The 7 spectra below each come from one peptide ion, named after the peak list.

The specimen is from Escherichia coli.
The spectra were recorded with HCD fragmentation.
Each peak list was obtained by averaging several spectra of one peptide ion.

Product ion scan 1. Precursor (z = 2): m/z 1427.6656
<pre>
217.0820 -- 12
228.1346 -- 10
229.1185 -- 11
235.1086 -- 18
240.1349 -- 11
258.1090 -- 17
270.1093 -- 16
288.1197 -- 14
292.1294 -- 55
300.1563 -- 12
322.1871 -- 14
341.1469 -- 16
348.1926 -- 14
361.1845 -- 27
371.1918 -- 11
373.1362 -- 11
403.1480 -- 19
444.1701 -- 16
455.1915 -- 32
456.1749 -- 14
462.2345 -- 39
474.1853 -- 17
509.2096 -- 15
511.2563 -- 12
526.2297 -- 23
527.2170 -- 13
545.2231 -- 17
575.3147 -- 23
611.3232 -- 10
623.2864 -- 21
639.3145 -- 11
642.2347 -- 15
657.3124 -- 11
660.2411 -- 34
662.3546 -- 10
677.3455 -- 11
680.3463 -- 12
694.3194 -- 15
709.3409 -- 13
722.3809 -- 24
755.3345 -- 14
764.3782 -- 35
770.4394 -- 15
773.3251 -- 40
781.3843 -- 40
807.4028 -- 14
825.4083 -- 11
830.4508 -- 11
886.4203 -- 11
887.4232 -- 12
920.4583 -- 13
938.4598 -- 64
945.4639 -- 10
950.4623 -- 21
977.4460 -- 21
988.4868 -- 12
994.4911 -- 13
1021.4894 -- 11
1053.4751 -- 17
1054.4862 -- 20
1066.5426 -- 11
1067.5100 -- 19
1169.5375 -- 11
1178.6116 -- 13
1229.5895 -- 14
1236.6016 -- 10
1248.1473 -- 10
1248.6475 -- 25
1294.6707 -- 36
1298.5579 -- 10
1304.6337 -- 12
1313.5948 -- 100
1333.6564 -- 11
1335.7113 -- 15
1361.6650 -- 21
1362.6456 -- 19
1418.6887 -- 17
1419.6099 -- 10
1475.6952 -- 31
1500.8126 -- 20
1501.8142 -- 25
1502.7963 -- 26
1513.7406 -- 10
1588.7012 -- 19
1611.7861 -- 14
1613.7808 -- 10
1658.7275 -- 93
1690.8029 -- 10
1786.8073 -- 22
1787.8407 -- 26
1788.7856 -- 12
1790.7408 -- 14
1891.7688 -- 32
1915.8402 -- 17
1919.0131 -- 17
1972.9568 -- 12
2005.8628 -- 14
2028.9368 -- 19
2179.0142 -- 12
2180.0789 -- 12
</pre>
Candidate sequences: {"YQYALSVLEKPMDFTGN[Deamidated]DTYNLDR": 0.85, "other": 0.15}
Calculated monoisotopic mass: 2853.3167 Da
Residues whose order the peaks leave open: Y1-Q2, S6-V7, L8-E9, K10-F14, G16-D18, Y20-R24
Fragment annotation: 292.1294 is b2; 773.3251 is y13-17^2; 781.3843 is y6; 764.3782 is y6-17; 455.1915 is b3; 1787.8407 is y15; 526.2297 is b4; 1786.8073 is b15; 1067.5100 is b9; 1418.6887 is precursor-18^2; 509.2096 is b4-17; 348.1926 is int(YAL); 807.4028 is b7-18; 709.3409 is b6-17; 920.4583 is b8-18; 1178.6116 is b10-17; 680.3463 is y5; 1169.5375 is y10; 825.4083 is b7; 639.3145 is b5; 611.3232 is a5; 1298.5579 is y11-18

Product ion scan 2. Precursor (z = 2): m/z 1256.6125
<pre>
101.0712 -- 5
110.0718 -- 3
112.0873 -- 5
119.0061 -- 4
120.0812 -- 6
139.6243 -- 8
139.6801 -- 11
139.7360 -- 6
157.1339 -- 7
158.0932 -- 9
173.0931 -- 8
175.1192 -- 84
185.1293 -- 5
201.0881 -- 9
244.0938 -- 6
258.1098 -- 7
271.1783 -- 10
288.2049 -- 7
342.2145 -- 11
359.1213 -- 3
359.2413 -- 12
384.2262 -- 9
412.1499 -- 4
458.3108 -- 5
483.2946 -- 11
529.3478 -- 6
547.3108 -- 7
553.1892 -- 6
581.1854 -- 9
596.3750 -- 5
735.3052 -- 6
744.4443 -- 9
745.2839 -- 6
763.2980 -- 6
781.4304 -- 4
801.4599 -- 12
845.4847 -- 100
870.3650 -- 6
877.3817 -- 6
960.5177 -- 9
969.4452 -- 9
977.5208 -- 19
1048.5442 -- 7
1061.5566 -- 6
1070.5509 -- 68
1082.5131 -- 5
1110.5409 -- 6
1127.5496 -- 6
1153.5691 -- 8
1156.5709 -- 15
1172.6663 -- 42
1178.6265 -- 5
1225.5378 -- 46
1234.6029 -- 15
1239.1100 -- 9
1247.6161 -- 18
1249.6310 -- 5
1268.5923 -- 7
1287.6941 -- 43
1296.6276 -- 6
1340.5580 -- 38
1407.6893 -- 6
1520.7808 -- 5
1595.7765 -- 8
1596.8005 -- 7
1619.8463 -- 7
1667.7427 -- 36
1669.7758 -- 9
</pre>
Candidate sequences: {"AEGDGEGFIVIDDLVDTGGTAVAIR, carrying a sodium ion in place of a proton (+21.982 Da) at an undetermined site": 0.99}
Fragment annotation: 845.4847 is y9; 175.1192 is y1; 1070.5509 is y21^2; 1225.5378 is b12; 1287.6941 is y13; 1172.6663 is y12; 1340.5580 is b13; 1667.7427 is b16; 1247.6161 is precursor-18^2; 1156.5709 is y23^2; 359.2413 is y3; 342.2145 is y3-17; 271.1783 is y2-17; 158.0932 is y1-17; 201.0881 is b2; 744.4443 is y8; 581.1854 is b6; 960.5177 is y10; 173.0931 is a2; 157.1339 is int(AI-28); 288.2049 is y2; 258.1098 is b3; 1061.5566 is y21-18^2; 529.3478 is y5; 553.1892 is a6; 120.0812 is imm. F; 185.1293 is int(AI); 112.0873 is imm. R-17; 458.3108 is y4; 412.1499 is b5-18; 359.1213 is int(EGDG)

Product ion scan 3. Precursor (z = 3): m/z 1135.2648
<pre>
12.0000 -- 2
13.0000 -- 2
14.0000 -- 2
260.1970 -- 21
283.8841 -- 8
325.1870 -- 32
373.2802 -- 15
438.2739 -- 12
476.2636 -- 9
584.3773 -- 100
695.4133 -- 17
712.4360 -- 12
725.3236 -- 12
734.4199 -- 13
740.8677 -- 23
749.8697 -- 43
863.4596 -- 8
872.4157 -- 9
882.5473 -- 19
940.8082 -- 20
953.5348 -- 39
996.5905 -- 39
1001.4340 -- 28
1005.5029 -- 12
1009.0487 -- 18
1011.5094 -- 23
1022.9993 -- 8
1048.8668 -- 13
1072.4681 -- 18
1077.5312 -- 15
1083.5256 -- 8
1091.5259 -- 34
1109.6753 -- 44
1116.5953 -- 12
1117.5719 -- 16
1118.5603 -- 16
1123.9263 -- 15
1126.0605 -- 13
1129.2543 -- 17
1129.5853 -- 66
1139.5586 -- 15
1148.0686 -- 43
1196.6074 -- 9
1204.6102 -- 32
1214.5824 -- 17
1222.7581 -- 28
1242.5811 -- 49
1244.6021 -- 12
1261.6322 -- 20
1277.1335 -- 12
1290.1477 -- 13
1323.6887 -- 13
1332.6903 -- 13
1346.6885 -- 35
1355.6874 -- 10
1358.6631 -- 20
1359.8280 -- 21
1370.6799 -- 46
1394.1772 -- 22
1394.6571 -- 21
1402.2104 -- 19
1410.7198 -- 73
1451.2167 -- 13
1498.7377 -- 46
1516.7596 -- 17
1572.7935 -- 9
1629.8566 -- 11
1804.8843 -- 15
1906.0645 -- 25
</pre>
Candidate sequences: {"YFREEFEAGIKQPFSNTHLINGIQPNLLK": 0.99}
Calculated monoisotopic mass: 3402.7725 Da
Residues whose order the peaks leave open: Y1-E5, F6-E7, G9-I10, P13-T17, P25-N26, L28-K29
Fragment annotation: 584.3773 is y5; 1410.7198 is b24^2; 1129.5853 is precursor-17^3; 1242.5811 is b10; 1370.6799 is b11; 1498.7377 is b12; 1109.6753 is y10; 1148.0686 is b19^2; 749.8697 is b12^2; 996.5905 is y9; 953.5348 is y17^2; 1346.6885 is b23^2; 1091.5259 is b18^2; 325.1870 is int(PNL); 1204.6102 is b20^2; 1001.4340 is b7; 1222.7581 is y11; 1906.0645 is y17; 740.8677 is b12-18^2; 260.1970 is y2; 1359.8280 is y12; 1261.6322 is b21^2; 882.5473 is y8; 1402.2104 is b24-17^2; 1072.4681 is b8; 1009.0487 is y18-17^2; 1214.5824 is a10; 1129.2543 is precursor-18^3; 695.4133 is y6-17; 373.2802 is y3; 1139.5586 is b19-17^2; 1290.1477 is b22^2; 725.3236 is b5; 438.2739 is int(PNLL); 712.4360 is y6; 1572.7935 is b27^2; 1022.9993 is b17^2

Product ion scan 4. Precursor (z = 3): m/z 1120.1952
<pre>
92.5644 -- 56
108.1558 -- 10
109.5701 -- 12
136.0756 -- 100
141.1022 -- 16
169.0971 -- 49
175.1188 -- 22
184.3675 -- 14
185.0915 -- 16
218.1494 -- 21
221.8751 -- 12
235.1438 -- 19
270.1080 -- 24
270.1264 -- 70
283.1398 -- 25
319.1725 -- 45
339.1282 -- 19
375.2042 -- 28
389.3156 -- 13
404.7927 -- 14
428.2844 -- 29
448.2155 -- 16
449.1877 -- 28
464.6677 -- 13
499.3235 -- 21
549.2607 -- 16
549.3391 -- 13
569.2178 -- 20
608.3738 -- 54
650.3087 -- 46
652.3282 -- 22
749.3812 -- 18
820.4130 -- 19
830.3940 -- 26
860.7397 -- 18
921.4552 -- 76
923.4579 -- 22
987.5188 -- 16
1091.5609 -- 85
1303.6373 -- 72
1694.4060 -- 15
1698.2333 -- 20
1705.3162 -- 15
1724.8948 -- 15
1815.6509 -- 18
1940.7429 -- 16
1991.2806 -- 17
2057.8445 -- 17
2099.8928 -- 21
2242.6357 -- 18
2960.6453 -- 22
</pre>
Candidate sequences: {"YVDNFGKVTETYPANPN[Deamidated]GSPN[Deamidated]GITAVTTESGR": 0.85, "other": 0.15}
Calculated monoisotopic mass: 3357.5637 Da
Residues whose order the peaks leave open: Y1-V8, T9-N15, P16-S19, P20-N21, G22-I23, S30-G31
Fragment annotation: 136.0756 is imm. Y; 1091.5609 is y11; 921.4552 is y9; 1303.6373 is y13; 169.0971 is int(PA); 650.3087 is y6; 319.1725 is y3; 830.3940 is y17^2; 283.1398 is int(PAN); 270.1080 is int(PN[Deamidated]G); 923.4579 is b8; 652.3282 is y13^2; 175.1188 is y1; 569.2178 is int(PN[Deamidated]GSPN[Deamidated]); 820.4130 is y8; 235.1438 is a2; 749.3812 is y7; 448.2155 is y4; 141.1022 is int(PA-28); 185.0915 is int(SP); 549.2607 is y5

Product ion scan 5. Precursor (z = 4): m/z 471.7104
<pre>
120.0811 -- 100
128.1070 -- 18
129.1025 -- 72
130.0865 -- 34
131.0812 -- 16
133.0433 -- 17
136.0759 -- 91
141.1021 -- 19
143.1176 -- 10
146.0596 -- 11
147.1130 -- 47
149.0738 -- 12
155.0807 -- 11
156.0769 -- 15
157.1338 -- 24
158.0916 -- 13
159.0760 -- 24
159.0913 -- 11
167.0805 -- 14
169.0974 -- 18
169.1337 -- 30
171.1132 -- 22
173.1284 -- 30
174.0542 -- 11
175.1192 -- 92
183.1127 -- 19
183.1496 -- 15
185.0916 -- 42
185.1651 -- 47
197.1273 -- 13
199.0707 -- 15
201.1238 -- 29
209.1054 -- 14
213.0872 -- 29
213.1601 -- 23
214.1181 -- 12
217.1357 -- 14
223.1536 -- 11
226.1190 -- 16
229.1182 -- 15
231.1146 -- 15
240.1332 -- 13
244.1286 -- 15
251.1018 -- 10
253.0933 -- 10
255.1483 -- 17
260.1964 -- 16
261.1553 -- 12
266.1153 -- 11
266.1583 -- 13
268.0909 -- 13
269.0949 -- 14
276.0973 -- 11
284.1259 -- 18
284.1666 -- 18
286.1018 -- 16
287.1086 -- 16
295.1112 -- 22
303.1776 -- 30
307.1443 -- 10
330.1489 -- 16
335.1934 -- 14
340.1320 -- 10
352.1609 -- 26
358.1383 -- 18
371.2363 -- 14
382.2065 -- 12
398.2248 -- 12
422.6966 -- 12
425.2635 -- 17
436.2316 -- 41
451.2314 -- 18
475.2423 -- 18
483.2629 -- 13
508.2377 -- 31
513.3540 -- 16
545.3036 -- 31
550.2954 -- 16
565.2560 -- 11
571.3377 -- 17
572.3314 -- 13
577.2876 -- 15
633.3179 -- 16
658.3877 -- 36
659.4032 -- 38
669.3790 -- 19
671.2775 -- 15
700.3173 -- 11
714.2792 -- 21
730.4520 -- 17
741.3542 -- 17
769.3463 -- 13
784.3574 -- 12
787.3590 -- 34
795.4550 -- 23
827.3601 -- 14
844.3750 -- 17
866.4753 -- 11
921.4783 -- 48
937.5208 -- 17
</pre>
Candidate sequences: {"YSSNIALMC[Carbamidomethyl]GSGC[Carbamidomethyl]AGAHK": 0.90}
Calculated monoisotopic mass: 1882.8124 Da
Residues whose order the peaks leave open: Y1-S2, S3-I5, A6-C9, G12-C13, A14-A16
Fragment annotation: 136.0759 is imm. Y; 129.1025 is y1-18; 147.1130 is y1; 130.0865 is y1-17; 787.3590 is y8; 284.1666 is y2; 133.0433 is imm. C(cam); 844.3750 is y9; 827.3601 is y9-17; 266.1583 is y2-18; 483.2629 is y5; 769.3463 is y8-18; 422.6966 is y9^2; 565.2560 is b5; 700.3173 is y7; 251.1018 is b2

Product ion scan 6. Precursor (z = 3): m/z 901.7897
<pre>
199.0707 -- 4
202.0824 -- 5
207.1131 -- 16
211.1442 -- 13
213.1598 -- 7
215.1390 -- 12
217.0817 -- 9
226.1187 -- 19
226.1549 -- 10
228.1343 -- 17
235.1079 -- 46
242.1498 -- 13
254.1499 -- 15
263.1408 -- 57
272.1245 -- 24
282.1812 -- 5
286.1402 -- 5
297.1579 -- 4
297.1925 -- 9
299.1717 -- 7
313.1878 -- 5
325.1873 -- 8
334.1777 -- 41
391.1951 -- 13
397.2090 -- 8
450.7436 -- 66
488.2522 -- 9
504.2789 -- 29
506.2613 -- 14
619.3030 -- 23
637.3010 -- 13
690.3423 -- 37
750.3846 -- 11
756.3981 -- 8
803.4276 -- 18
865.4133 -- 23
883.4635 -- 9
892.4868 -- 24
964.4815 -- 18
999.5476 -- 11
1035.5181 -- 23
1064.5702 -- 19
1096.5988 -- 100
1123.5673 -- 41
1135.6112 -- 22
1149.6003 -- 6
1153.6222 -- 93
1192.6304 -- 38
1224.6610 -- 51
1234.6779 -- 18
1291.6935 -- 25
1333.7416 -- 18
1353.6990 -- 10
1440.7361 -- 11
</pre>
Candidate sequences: {"YAVTAMLDVALN[Deamidated]SEAGPVPLADISER": 0.99}
Calculated monoisotopic mass: 2702.3473 Da
Residues whose order the peaks leave open: Y1-A2, T4-A5, L11-N12, S24-R26
Fragment annotation: 1096.5988 is y10; 1153.6222 is y11; 450.7436 is y8^2; 1224.6610 is y12; 235.1079 is b2; 334.1777 is b3; 690.3423 is y6; 504.2789 is y4; 1035.5181 is b10; 619.3030 is y5; 865.4133 is b8; 1135.6112 is y11-18; 226.1187 is int(AGP); 964.4815 is b9; 803.4276 is y7; 207.1131 is a2; 254.1499 is int(GPV); 506.2613 is b5; 391.1951 is y3; 637.3010 is b6; 211.1442 is int(PL); 999.5476 is y9; 750.3846 is b7; 1440.7361 is y14; 1353.6990 is y13; 217.0817 is int(SE); 488.2522 is b5-18; 397.2090 is int(PLAD); 325.1873 is int(AGPV); 286.1402 is int(DVA); 282.1812 is int(PLA); 199.0707 is int(SE-18)

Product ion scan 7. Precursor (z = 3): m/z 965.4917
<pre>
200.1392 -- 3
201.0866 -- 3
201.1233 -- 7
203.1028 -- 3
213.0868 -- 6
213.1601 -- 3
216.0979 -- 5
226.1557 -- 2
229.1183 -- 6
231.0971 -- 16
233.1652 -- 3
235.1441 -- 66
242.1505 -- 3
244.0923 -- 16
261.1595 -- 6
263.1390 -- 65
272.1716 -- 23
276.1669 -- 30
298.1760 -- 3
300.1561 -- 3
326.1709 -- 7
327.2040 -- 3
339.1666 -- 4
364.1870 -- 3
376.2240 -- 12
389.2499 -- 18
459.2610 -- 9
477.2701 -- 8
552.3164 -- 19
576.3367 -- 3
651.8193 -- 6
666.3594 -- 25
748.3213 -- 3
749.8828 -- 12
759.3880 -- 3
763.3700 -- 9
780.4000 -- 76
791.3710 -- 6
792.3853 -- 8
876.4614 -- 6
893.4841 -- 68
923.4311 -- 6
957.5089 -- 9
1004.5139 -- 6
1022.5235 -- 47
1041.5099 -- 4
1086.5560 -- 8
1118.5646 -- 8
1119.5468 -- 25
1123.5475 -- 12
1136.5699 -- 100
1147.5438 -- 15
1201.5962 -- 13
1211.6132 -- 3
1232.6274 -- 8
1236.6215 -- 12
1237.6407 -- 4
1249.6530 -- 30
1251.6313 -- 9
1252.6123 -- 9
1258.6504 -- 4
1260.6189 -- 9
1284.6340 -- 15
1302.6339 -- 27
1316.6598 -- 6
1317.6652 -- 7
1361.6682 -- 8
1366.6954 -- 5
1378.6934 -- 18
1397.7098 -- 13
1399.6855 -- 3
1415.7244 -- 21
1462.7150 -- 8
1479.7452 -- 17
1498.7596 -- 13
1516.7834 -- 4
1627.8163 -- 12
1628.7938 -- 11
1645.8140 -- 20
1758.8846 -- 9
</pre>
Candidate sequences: {"YVITVMLHEDTLTEINELNNYLTR": 0.99}
Calculated monoisotopic mass: 2893.4532 Da
Residues whose order the peaks leave open: Y1-V2, M6-H8, T23-R24
Fragment annotation: 1136.5699 is y9; 780.4000 is y6; 893.4841 is y7; 235.1441 is a2; 263.1390 is b2; 1022.5235 is y8; 276.1669 is y2; 1249.6530 is y10; 1302.6339 is b11; 1119.5468 is y9-17; 666.3594 is y5; 1415.7244 is b12; 1645.8140 is b14; 552.3164 is y4; 1378.6934 is y11; 389.2499 is y3; 1479.7452 is y12; 244.0923 is int(NE); 231.0971 is int(TE); 1284.6340 is b11-18; 1498.7596 is b13-18; 1397.7098 is b12-18; 1201.5962 is b10; 749.8828 is b13-18^2; 1627.8163 is b14-18; 376.2240 is b3; 1628.7938 is b14-18 isotope; 1251.6313 is y21-17^2; 1758.8846 is b15; 957.5089 is b8; 459.2610 is b4-18; 763.3700 is y6-17; 1361.6682 is y11-17; 1118.5646 is y9-18; 1086.5560 is b9; 1232.6274 is y10-17; 1462.7150 is y12-17; 477.2701 is b4; 201.1233 is int(TV); 1316.6598 is y22^2; 651.8193 is b11^2; 1004.5139 is y8-18; 213.0868 is int(TE-18); 876.4614 is y7-17; 216.0979 is int(NE-28); 1516.7834 is b13; 213.1601 is int(VI); 576.3367 is b5; 203.1028 is int(TE-28)